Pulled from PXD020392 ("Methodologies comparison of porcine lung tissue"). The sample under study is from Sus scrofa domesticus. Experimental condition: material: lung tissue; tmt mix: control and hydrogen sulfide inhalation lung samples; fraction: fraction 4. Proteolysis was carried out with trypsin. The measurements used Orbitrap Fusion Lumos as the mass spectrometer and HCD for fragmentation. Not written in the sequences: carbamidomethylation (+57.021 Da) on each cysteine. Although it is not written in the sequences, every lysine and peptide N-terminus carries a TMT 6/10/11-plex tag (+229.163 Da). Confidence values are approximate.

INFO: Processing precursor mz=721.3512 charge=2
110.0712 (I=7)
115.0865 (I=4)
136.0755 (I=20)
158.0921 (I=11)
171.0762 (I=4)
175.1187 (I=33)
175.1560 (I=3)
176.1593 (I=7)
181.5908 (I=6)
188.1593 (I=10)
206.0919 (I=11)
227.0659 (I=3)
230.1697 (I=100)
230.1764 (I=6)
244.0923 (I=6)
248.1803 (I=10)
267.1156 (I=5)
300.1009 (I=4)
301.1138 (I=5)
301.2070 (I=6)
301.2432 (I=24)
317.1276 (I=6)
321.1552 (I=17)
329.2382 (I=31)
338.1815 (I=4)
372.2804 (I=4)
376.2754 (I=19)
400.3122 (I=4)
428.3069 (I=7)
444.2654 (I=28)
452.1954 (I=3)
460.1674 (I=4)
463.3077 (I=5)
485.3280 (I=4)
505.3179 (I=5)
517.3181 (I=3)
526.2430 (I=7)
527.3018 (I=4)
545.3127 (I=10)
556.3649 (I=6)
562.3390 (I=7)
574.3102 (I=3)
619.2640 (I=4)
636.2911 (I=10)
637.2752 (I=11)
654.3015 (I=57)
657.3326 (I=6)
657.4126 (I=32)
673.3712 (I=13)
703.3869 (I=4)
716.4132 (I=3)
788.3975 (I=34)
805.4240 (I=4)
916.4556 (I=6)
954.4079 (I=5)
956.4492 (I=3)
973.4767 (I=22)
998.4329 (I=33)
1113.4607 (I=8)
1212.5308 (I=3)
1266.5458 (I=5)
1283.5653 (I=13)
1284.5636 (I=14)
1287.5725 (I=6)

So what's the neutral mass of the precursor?
By the relation M = (m/z − 1.00728) × 2, M is 1440.688 Da.

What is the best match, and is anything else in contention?
VDTQDQGMYR (confidence 0.99)

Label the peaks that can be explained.
m/z 175.1187: y1
m/z 338.1815: y2
m/z 526.2430: y4
m/z 654.3015: y5
m/z 998.4329: y8
m/z 1113.4607: y9
m/z 329.2382: b1
m/z 444.2654: b2
m/z 545.3127: b3
m/z 673.3712: b4
m/z 788.3975: b5
m/z 916.4556: b6
m/z 973.4767: b7
m/z 158.0921: y1-NH3
m/z 321.1552: y2-NH3
m/z 452.1954: y3-NH3
m/z 637.2752: y5-NH3
m/z 527.3018: b3-H2O
m/z 956.4492: b7-NH3
m/z 301.2432: a1
m/z 517.3181: a3
m/z 244.0923: int QD
m/z 301.1138: int DQG
m/z 317.1276: int QGM
m/z 460.1674: int DTQD
m/z 136.0755: immonium Y
m/z 230.1697: whole tag